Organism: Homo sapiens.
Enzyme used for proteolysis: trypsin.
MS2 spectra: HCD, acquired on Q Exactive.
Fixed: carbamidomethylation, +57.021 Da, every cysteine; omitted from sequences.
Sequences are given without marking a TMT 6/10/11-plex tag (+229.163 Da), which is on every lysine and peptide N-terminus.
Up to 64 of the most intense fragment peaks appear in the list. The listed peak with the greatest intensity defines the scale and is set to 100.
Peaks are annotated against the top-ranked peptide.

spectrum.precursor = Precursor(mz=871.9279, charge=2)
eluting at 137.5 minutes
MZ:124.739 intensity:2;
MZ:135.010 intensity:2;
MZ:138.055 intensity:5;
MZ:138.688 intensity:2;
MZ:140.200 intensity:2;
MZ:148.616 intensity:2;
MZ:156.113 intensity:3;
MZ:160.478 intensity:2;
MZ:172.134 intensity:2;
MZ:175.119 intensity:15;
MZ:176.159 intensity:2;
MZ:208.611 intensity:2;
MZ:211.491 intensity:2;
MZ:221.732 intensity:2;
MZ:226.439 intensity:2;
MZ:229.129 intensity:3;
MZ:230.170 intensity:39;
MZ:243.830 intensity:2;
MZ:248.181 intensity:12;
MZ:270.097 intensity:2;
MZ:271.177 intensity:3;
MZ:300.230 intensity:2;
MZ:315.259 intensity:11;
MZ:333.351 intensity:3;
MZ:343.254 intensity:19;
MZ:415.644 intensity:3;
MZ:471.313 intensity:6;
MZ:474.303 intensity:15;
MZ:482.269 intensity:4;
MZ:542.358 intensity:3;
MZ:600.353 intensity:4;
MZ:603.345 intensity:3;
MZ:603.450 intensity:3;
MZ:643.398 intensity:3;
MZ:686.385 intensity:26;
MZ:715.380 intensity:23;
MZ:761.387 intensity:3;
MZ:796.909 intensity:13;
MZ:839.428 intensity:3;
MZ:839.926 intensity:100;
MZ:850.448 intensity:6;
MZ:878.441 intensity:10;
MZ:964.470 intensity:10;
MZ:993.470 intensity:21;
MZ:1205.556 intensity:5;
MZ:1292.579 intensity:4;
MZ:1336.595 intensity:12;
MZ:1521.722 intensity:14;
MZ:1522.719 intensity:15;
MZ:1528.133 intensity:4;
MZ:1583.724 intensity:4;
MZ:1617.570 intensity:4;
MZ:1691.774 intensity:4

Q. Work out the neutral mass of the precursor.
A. Neutral mass = 2 × (m/z − 1.00728) = 1741.841 Da.

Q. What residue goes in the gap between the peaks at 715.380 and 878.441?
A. For a gap of 163.061, the match is tyrosine (Y), with residue mass 163.063.

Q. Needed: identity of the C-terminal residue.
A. It is arginine (R).

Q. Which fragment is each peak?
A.
* 175.12 = y1 +R
* 474.30 = y4 +SVL
* 603.35 = y5 +E
* 343.25 = b1 +L
* 471.31 = b2 +Q
* 600.35 = b3 +E
* 715.38 = b4 +D
* 878.44 = b5 +Y
* 993.47 = b6 +D
* 271.18 = y2-NH3
* 686.39 = y6-CH4SO
* 964.47 = y8-CH4SO
* 1336.60 = y11-CH4SO
* 1205.56 = b8-CH4SO
* 1292.58 = b9-CH4SO
* 315.26 = a1
* 850.45 = a5
* 839.93 = precursor-CH4SO++
* 230.17 = cleaved tag

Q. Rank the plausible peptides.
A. LQEDYDM[Oxidation]ESVLR
Probability: 0.99